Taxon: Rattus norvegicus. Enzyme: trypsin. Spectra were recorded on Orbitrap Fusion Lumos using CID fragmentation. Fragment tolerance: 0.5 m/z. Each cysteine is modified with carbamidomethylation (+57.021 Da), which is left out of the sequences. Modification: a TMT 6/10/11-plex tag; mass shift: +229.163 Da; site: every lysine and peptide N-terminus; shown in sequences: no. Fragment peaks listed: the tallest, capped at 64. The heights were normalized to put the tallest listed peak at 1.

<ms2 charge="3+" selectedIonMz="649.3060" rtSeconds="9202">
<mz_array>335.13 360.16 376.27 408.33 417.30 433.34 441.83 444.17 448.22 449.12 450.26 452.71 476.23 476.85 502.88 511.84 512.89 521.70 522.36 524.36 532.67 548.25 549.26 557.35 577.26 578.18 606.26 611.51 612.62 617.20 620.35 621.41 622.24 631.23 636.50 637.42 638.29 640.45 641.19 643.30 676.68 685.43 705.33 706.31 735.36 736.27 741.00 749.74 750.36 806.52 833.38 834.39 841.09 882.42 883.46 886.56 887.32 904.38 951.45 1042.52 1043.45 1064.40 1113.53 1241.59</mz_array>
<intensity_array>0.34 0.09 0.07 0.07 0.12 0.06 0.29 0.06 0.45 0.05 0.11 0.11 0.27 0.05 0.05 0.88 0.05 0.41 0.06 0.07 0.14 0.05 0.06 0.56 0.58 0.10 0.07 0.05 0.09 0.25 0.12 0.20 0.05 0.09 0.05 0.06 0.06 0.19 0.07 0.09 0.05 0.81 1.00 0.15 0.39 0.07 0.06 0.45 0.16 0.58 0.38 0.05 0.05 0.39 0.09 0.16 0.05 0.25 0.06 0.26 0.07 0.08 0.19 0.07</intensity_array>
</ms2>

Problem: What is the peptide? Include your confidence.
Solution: ATFADFCAQGAEICR (confidence 0.99)

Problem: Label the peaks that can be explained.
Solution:
y2 335.13
y3 448.22
y4 577.26
y6 705.33
y7 833.38
y7++ 417.30
y8 904.38
y8++ 452.71
y9 1064.40
y9++ 532.67
y10++ 606.26
b3 549.26
b4 620.35
b5 735.36
b6 882.42
b6++ 441.83
b7 1042.52
b7++ 521.70
b8 1113.53
b8++ 557.35
b9 1241.59
b9++ 621.41
b11++ 685.43
b12++ 749.74
b13++ 806.52
b14++ 886.56
y5-NH3 631.23
y7-H2O++ 408.33
b8-H2O++ 548.25
b12-H2O++ 741.00
precursor-H2O+++ 643.30
y3 iso1 449.12
y4 iso1 578.18
y6 iso1 706.31
b5 iso1 736.27
y7 iso1 834.39
b6 iso1 883.46
b7 iso1 1043.45

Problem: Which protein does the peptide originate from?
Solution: Peroxisomal acyl-coenzyme A oxidase 2 (Acox2, P97562), residues 395 to 409.

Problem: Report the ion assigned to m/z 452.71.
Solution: The signal at m/z 452.71 is annotated y8++: the last 8 residues (AQGAEICR), charge 2+.

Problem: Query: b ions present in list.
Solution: b3, b4, b5, b6, b7, b8, b9, b11, b12, b13 and b14.

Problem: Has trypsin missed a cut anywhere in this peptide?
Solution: None were missed.